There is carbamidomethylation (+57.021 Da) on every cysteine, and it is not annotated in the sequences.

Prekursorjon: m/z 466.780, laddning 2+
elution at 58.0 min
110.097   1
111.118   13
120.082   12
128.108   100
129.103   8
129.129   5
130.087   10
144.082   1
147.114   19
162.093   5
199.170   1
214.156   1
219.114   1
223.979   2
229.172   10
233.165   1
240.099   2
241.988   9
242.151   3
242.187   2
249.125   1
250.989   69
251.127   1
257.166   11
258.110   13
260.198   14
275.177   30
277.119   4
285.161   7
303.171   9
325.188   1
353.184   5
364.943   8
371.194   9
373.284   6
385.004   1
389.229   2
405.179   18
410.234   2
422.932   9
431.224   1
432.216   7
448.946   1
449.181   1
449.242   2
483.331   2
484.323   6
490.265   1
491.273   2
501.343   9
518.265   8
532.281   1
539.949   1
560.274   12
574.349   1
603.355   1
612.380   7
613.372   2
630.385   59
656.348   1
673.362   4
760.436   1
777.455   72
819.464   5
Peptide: [Acetyl]-LFEQILK, near certain, 99%
Modifications: acetylation on the N-terminus | Elemental formula: C45H73N9O12 | Cleavages seen: 6 of 6 | Order taken from the database: none
Fragment assignments: imm. F (120.082), a(1) (128.108), y(1)-H2O (129.103), y(1)-NH3 (130.087), y(1) (147.114), int(QI-CO) (214.156), int(EQ-H2O) (240.099), int(QI) (242.151), y(2)-H2O (242.187), int(FE-CO) (249.125), int(EQ) (258.110), y(2) (260.198), a(2) (275.177), int(FE) (277.119), b(2)-H2O (285.161), b(2) (303.171), int(EQI-H2O) (353.184), int(EQI) (371.194), y(3) (373.284), y(6)++ (389.229), int(FEQ) (405.179), b(3) (432.216), y(4)-H2O (483.331), y(4) (501.343), int(FEQI) (518.265), a(4) (532.281), b(4) (560.274), y(5)-H2O (612.380), y(5) (630.385), b(5) (673.362), y(6)-NH3 (760.436), y(6) (777.455)

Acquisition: Organism: Homo sapiens. The proteins underwent trypsin digestion. Fragmented using HCD.